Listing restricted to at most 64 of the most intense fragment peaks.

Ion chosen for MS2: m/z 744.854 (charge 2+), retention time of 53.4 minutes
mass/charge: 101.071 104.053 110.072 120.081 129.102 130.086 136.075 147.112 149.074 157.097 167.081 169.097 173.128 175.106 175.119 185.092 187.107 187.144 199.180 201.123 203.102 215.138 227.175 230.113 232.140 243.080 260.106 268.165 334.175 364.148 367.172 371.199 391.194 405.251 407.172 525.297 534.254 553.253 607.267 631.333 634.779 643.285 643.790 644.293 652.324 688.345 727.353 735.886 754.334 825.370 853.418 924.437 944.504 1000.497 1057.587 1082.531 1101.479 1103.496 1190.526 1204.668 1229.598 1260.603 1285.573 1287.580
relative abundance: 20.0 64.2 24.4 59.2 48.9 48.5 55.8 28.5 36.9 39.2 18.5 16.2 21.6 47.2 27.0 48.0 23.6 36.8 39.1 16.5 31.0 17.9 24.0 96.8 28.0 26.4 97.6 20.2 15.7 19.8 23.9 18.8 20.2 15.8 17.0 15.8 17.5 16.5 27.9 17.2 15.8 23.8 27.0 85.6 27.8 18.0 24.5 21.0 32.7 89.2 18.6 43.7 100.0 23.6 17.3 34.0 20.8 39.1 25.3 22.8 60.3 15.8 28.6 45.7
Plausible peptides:
- MQFSTK[+114.0429]VWHPN [0.99]
Modifications: a diglycine remnant of ubiquitin on K6 | Molecular formula: C67H97N19O18S | Theoretical neutral mass: 1487.6980 Da | Bonds covered: 6 of 10 | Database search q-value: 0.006 | Protein match: Ubiquitin-conjugating enzyme E2 27 (UBC27, Q9FI61) | Cleavage: one end was not made by the enzyme | Order not shown by the fragments: M1-Q2, S4-K6, P10-N11
Fragment ions:
230.11: y2
367.17: y3
553.25: y4
652.32: y5
1082.53: y8
1229.60: y9
260.11: b2
407.17: b3
243.08: b2-NH3
101.07: immonium Q
104.05: immonium M
110.07: immonium H
120.08: immonium F

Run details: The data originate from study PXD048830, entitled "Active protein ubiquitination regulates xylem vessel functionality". The sample was prepared from Arabidopsis thaliana. Urea lysis, filter-aided trypsin digestion, K-ε-GG immunoaffinity enrichment of ubiquitinated peptides, label-free; EASY-nLC 1200 C18 115 min gradient, Q Exactive Plus, data-dependent TOP15. Experimental condition: material: seedling; treatment: dexamethasone (DEX); dose: 10 uM; time: 6 h; medium: Murashige and Skoog medium; extract: ubiquitin remnant (K-ε-GG) peptide immunoprecipitation. enzyme=trypsin. The mass spectrometer used was Q Exactive Plus, with HCD as the fragmentation method.